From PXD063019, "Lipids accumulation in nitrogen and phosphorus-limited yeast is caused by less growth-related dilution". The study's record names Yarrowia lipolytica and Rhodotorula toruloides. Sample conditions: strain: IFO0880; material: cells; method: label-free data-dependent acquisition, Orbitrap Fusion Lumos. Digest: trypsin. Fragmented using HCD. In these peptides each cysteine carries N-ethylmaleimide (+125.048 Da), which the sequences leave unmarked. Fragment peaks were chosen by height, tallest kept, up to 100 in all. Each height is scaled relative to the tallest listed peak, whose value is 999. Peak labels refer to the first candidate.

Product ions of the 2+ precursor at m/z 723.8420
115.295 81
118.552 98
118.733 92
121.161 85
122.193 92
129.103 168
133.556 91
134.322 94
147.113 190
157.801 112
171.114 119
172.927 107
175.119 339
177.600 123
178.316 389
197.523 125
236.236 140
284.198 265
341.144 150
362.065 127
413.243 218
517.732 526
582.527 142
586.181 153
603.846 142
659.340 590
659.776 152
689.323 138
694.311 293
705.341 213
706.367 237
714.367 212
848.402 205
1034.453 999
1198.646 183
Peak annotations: 129.103: y1-H2O+ | 147.113: y1+ | 171.114: b2+ | 284.198: b3+ | 413.243: b4+ | 517.732: y9++ | 694.311: y6+ | 1034.453: y9+
Candidate: VALEPQDPSEM(+15.99)SK
Probability: 90%
Modified residues: oxidation on M11
Formula: C60H99N15O24S
Theoretical neutral mass: 1445.6708 Da
Precursor mass error: -0.9 ppm
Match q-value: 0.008
Stretches of unproven order: V1-A2, P5-D7, P8-S12